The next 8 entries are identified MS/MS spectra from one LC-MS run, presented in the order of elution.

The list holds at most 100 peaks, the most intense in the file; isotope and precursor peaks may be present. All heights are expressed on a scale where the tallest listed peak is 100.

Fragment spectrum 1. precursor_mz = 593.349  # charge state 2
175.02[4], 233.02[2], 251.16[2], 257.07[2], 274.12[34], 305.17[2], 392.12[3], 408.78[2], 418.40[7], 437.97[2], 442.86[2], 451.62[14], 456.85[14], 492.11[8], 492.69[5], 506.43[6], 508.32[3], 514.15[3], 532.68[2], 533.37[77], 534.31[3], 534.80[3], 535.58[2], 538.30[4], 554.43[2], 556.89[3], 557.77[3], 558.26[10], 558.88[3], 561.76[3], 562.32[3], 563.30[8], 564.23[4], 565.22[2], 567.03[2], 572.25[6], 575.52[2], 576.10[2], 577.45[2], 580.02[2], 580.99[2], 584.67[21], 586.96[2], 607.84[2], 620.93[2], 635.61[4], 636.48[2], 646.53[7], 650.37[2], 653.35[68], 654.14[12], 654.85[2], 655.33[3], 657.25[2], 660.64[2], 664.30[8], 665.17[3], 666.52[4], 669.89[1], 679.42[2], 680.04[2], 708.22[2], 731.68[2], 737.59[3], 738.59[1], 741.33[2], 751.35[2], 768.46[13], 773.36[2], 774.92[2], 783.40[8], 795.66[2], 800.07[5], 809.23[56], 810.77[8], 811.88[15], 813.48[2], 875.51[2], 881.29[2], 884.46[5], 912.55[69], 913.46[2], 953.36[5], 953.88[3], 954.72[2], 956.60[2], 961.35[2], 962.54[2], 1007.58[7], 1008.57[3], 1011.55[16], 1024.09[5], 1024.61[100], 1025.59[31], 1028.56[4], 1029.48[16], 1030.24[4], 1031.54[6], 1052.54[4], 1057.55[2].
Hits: {"(+304.21)-IDIHEVR": "highly likely"}
Modified residues: a TMTpro tag on the N-terminus
Calculated mass: 1184.6838 Da
Backbone bonds with an ion: 6 of 6
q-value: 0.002
Source protein: Heterogeneous nuclear ribonucleoprotein U (Hnrnpu, Q8VEK3)
Protein positions: 330-336
Organism: Mus musculus
Ions assigned:
- y1, 175.02
- y2, 274.12
- y5, 653.35
- y6, 768.46
- b1, 418.40
- b2, 533.37
- b3, 646.53
- b4, 783.40
- b5, 912.55
- b5²⁺, 456.85
- b6, 1011.55
- precursor-H2O²⁺, 584.67
- b2 iso1, 534.31
- b5 iso1, 913.46

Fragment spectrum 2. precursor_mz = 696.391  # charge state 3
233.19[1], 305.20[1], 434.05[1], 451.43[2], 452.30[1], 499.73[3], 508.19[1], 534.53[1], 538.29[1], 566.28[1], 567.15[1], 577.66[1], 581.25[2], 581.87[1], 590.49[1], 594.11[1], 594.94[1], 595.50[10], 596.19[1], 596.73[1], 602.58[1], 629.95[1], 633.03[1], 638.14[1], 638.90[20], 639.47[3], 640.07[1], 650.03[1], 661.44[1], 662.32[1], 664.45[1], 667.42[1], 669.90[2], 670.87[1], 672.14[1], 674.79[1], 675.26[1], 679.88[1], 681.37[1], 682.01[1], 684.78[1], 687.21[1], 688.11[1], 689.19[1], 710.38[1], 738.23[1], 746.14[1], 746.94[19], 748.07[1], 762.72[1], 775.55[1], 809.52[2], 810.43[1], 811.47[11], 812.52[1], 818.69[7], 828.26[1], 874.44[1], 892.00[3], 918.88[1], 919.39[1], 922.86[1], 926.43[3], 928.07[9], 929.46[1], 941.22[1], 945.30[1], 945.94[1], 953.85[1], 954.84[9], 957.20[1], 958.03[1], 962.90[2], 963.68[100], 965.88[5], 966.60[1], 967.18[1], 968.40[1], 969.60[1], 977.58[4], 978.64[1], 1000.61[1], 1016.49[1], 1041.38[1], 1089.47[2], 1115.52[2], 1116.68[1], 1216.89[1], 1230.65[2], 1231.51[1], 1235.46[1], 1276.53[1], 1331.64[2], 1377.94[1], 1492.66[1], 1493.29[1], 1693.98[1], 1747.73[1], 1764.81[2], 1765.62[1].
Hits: {"(+304.21)-FNK(+304.21)YDTDGSK(+304.21)": "almost certain"}
Modified residues: a TMTpro tag on the N-terminus, a TMTpro tag on K3 and a TMTpro tag on K10
Calculated mass: 2086.1517 Da
Backbone bonds with an ion: 5 of 9
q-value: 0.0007
Source protein: Actin-related protein 3 (Actr3, Q99JY9)
Protein positions: 242-251
Organism: Mus musculus
Ions assigned:
- y3, 595.50
- y5, 811.47
- y6, 926.43
- y7, 1089.47
- y9²⁺, 818.69
- b3²⁺, 499.73
- b5²⁺, 638.90
- b7²⁺, 746.94
- y5 iso1, 812.52

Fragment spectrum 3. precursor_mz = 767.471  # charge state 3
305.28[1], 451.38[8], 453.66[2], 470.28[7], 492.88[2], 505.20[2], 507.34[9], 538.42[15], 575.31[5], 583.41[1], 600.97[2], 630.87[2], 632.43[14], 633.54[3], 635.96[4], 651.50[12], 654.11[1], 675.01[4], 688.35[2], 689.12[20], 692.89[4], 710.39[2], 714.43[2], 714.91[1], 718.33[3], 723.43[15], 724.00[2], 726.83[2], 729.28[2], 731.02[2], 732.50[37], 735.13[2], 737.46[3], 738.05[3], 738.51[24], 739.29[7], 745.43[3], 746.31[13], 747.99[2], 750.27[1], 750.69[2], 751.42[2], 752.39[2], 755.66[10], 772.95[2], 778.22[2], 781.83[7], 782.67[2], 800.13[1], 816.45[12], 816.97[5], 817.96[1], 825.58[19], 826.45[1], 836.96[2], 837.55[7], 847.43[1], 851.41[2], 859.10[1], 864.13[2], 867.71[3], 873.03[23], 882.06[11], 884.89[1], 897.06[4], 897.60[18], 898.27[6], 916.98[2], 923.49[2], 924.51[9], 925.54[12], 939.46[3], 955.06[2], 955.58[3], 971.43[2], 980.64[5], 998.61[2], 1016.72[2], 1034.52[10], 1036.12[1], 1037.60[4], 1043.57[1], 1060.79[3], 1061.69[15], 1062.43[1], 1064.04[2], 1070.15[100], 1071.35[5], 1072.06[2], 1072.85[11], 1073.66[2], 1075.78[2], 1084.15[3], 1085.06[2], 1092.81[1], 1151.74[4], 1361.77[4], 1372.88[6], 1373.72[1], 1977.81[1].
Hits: {"(+304.21)-SDK(+304.21)PLNLSVSLSK(+304.21)": "almost certain"}
Modified residues: a TMTpro tag on the N-terminus, a TMTpro tag on K3 and a TMTpro tag on K13
Calculated mass: 2299.3933 Da
Backbone bonds with an ion: 10 of 12
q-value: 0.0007
Source protein: S-arrestin (Sag, P20443)
Protein positions: 200-212
Organism: Mus musculus
Ions assigned:
- y1, 451.38
- y2, 538.42
- y3, 651.50
- y4, 738.51
- y5, 837.55
- y6, 924.51
- y7, 1037.60
- y8, 1151.74
- y10, 1361.77
- y11²⁺, 897.60
- b2, 507.34
- b3²⁺, 470.28
- b6²⁺, 632.43
- b7²⁺, 689.12
- b8²⁺, 732.50
- b10²⁺, 825.58
- b11²⁺, 882.06
- b12²⁺, 925.54
- b8-H2O²⁺, 723.43
- b10-H2O²⁺, 816.45
- b11-H2O²⁺, 873.03

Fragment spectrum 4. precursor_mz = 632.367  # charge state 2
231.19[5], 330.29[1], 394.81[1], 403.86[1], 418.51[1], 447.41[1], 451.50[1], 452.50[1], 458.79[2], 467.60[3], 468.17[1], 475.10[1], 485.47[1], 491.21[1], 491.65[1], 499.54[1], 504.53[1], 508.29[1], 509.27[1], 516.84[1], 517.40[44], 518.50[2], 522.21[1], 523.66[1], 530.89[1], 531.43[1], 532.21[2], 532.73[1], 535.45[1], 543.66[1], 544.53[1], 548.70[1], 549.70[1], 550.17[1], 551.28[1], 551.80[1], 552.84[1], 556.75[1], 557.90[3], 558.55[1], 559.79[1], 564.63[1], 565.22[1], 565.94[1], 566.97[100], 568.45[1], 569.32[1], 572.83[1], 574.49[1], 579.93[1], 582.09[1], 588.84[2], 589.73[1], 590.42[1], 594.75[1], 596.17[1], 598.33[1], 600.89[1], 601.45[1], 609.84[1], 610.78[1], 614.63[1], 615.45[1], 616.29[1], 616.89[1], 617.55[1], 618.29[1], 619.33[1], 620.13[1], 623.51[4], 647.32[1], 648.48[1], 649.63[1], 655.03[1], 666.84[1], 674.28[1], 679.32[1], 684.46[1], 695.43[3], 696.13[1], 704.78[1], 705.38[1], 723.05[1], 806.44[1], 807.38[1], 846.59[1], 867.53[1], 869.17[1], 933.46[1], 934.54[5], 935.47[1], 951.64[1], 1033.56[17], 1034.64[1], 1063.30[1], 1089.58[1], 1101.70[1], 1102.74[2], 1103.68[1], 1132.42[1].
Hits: {"(+304.21)-WVDTQVVL": "highly likely"}
Modified residues: a TMTpro tag on the N-terminus
Calculated mass: 1262.7195 Da
Backbone bonds with an ion: 2 of 7
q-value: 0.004
Ions assigned:
- y2, 231.19
- b5, 934.54
- b6, 1033.56
- precursor-H2O²⁺, 623.51
- b5 iso1, 935.47
- b6 iso1, 1034.64

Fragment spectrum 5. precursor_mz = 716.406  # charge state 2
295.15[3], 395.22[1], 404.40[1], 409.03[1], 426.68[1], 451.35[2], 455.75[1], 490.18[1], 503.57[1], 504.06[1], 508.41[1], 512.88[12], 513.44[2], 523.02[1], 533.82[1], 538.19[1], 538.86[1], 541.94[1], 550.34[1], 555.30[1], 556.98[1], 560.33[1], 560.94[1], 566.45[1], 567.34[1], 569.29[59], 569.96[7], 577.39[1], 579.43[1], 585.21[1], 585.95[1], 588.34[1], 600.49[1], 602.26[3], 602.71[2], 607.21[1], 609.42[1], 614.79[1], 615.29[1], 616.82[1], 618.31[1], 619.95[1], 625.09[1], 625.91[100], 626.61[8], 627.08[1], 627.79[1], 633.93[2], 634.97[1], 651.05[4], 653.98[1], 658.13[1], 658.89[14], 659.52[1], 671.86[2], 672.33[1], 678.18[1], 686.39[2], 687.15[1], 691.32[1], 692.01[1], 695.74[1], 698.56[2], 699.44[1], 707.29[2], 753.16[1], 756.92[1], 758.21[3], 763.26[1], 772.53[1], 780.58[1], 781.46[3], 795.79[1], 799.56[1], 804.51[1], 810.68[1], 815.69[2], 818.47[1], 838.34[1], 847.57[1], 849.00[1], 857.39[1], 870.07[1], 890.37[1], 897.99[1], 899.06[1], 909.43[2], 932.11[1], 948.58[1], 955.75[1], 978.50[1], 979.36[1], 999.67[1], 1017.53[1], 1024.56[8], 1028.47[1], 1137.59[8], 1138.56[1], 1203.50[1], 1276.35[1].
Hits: {"(+304.21)-VYTLQDLLY": "highly likely"}
Modified residues: a TMTpro tag on the N-terminus
Calculated mass: 1430.7982 Da
Backbone bonds with an ion: 3 of 8
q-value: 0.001
Source protein: C-terminal-binding protein 2 (Ctbp2, P56546)
Protein positions: 226-234
Organism: Mus musculus
Ions assigned:
- y2, 295.15
- b4, 781.46
- b6, 1024.56
- b7, 1137.59
- b7 iso1, 1138.56

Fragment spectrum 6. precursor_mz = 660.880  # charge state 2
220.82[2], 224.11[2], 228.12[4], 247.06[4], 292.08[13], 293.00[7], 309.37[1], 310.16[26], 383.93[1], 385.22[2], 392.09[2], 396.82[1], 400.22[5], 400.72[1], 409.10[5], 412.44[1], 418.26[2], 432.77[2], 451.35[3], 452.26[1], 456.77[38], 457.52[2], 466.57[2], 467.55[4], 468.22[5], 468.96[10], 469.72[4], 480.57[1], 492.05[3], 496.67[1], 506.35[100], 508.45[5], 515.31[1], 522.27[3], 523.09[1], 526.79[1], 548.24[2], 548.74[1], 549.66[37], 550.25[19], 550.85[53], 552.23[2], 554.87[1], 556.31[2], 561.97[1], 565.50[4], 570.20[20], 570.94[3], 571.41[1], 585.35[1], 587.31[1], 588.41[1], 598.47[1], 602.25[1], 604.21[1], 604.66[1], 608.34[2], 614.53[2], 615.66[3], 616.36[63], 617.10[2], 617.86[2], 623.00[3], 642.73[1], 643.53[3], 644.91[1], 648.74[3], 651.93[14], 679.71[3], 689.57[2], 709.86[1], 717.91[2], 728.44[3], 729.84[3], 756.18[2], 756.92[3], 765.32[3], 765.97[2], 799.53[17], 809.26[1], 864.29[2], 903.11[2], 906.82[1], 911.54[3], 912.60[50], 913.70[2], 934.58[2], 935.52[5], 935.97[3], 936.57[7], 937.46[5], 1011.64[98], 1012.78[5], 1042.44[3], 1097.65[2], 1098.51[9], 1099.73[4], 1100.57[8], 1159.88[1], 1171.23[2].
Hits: {"(+304.21)-IFYALVQY": "almost certain"}
Modified residues: a TMTpro tag on the N-terminus
Calculated mass: 1319.7450 Da
Backbone bonds with an ion: 5 of 7
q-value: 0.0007
Ions assigned:
- y2, 310.16
- y3, 409.10
- y4, 522.27
- b2, 565.50
- b3, 728.44
- b4, 799.53
- b5, 912.60
- b6, 1011.64
- y2-H2O, 292.08
- precursor-H2O²⁺, 651.93
- y4 iso1, 523.09
- b5 iso1, 913.70
- b6 iso1, 1012.78

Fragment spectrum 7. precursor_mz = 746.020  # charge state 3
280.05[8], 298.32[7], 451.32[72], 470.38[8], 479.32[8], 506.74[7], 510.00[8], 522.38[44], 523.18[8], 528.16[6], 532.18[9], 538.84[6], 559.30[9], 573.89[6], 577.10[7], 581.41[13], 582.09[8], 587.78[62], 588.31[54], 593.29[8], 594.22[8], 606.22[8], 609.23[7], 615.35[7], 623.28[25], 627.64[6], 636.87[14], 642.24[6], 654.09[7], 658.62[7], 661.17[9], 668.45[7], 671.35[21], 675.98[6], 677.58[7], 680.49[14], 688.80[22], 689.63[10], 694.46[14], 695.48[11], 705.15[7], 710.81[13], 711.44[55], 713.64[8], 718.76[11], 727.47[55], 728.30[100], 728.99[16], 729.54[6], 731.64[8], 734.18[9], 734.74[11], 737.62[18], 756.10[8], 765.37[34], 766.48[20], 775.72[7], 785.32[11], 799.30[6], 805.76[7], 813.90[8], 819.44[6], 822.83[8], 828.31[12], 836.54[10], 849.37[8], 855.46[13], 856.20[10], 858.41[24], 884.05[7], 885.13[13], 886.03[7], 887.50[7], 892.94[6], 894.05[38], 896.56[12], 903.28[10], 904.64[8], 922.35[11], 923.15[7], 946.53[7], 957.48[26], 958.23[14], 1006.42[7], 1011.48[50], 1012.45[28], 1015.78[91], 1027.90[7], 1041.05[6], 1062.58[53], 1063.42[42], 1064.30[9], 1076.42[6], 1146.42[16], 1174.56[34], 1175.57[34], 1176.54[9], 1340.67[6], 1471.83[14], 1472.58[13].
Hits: {"(+304.21)-FELSDDYPSLPSMGWTS": "highly likely"}
Modified residues: a TMTpro tag on the N-terminus
Calculated mass: 2235.0366 Da
Backbone bonds with an ion: 10 of 16
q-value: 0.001
Source protein: Beta-crystallin A2 (Cryba2, Q9JJV1)
Protein positions: 121-137
Organism: Mus musculus
Ions assigned:
- y6, 668.45
- y7, 765.37
- y10, 1062.58
- b3, 694.46
- b5, 896.56
- b6, 1011.48
- b7, 1174.56
- b7²⁺, 587.78
- b10, 1471.83
- b11²⁺, 785.32
- b12²⁺, 828.31
- b13²⁺, 894.05
- b14²⁺, 922.35
- b15²⁺, 1015.78
- b10-H2O²⁺, 727.47
- b13-H2O²⁺, 885.13
- b2 or y5, 581.41
- y7 iso1, 766.48
- b6 iso1, 1012.45
- y10 iso1, 1063.42

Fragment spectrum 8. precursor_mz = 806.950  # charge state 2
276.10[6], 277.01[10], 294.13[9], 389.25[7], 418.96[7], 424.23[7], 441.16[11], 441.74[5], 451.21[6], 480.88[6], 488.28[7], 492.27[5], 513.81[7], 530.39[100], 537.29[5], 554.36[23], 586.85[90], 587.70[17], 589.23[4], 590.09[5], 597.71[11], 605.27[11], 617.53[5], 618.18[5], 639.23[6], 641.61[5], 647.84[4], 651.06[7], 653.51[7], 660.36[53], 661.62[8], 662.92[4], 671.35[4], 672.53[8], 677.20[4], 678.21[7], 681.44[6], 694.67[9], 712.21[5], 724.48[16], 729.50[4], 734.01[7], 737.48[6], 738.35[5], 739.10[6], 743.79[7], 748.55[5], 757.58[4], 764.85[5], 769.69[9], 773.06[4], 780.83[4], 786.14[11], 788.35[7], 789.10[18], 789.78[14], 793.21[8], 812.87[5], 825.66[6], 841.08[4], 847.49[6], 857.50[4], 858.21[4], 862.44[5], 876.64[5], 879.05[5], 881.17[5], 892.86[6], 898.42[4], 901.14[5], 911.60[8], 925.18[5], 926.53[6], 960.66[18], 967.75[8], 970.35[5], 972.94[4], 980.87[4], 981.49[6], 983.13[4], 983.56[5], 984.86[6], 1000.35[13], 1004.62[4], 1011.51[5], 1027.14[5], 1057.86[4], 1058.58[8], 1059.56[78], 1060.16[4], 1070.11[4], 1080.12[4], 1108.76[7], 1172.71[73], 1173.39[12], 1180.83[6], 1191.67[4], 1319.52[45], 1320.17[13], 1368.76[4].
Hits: {"(+304.21)-VQEADLVIFQF": "almost certain"}
Modified residues: a TMTpro tag on the N-terminus
Calculated mass: 1611.8833 Da
Backbone bonds with an ion: 6 of 10
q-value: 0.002
Source protein: Ribosyldihydronicotinamide dehydrogenase [quinone] (Nqo2, Q9JI75)
Protein positions: 92-102
Organism: Mus musculus
Ions assigned:
- y2, 294.13
- y3, 441.16
- y4, 554.36
- y5, 653.51
- b3, 661.62
- b5, 847.49
- b6, 960.66
- b7, 1059.56
- b8, 1172.71
- b9, 1319.52
- y2-NH3, 277.01
- y3-NH3, 424.23
- y4-NH3, 537.29
- y10-H2O, 1191.67

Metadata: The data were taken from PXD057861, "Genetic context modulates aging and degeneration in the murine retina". This sample is of Mus musculus origin. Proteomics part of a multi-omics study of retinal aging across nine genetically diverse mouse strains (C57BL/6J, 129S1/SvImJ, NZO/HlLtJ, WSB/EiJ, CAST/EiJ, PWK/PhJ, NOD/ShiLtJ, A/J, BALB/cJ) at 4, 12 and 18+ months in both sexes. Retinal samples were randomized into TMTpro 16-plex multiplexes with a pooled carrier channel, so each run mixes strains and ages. The sample: material: retina; mixed conditions: nine mouse strains at 4, 12 and 18 months, both sexes, plus pooled carrier channel. Protein digestion was performed with trypsin. The peptide ions were fragmented by CID; the mass spectrometer was Orbitrap Eclipse. Fragment m/z values are accurate only to about 0.5.